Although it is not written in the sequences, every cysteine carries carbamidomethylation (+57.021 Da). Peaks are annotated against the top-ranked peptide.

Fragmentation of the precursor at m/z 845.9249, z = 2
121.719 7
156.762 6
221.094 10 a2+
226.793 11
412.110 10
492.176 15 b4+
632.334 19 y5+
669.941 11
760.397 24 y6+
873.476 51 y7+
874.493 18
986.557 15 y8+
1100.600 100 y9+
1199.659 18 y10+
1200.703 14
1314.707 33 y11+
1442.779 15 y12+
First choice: M[+15.9949]TQDVNIIQSQIER
Confidence: confident
Other candidates: nothing close
PTMs: oxidation on M1 | Elemental formula: C69H119N21O26S | Calculated mass: 1689.8356 Da | Precursor error: -0.2 ppm | Intensity explained: 80% | Cleavages seen: 8 of 13 | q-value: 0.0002 | Neutral mass: 1689.835 Da

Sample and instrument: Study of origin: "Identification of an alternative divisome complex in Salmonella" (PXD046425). The origin of the sample is Salmonella enterica subsp. enterica serovar Typhimurium str. SL1344. Experimental condition: strain: SL1344; material: membrane protein pull-down; genotype: deletion of PBP3SAL; medium: LB pH 4.6; time: mid-exponential phase; extract: NP-40 solubilised membrane proteins. Proteins were subjected to digestion with trypsin. Measured on Orbitrap Exploris 240.